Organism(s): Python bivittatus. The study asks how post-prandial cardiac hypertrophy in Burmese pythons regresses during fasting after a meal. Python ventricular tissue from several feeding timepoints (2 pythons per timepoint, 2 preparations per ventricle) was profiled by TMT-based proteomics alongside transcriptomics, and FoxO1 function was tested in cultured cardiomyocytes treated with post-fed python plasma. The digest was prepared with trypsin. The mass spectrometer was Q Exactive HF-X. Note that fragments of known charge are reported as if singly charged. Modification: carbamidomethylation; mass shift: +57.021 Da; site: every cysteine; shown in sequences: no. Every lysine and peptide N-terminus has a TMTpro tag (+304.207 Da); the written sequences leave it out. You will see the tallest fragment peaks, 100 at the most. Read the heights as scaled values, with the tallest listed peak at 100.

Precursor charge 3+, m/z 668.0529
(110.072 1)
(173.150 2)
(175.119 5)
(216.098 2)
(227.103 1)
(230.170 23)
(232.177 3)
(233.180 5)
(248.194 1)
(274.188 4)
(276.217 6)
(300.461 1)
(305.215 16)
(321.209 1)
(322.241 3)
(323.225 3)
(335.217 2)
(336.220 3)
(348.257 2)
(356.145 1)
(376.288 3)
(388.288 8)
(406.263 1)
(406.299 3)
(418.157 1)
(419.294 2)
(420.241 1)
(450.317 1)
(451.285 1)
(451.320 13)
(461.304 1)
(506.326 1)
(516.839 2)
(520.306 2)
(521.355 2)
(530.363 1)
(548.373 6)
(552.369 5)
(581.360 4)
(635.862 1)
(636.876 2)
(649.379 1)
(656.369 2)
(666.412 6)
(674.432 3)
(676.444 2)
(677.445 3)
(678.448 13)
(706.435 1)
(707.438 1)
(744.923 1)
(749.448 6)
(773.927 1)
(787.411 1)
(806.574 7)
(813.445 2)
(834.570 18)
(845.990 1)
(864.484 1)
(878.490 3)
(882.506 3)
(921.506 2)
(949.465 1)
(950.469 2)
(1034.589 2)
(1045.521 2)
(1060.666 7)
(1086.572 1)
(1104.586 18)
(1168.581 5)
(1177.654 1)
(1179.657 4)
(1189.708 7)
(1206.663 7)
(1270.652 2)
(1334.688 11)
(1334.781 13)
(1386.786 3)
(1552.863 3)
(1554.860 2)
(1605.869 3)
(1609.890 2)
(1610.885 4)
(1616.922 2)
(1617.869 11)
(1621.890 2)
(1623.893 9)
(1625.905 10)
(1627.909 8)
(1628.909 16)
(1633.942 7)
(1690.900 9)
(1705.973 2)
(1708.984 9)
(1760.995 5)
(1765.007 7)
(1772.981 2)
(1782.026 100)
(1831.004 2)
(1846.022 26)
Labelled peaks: y1 +K 451.320, y2 +T 552.369, y3 +N 666.412, y4 +M[+15.9949] 813.445, y7 +PEE 1168.581, b2 +PK 834.570, b4 +PE 1060.666, b5 +E 1189.708, y3-17 649.379, y4-64 749.448, y5-64 878.490, y7-64 1104.586, b7-64 1386.786, a2 806.574, whole tag 305.215
Proposed peptides:
1) PKPEEM[+15.9949]NTK | 90%
Monoisotopic mass: 2001.1386 Da | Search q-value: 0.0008 | Protein match: Calglandulin (MYL4, A0A9F2NPL7) | Position in protein: 97-105 | Precursor neutral mass: 2001.137 Da | Order not fixed by the main ion series: P1-K2, P3-E4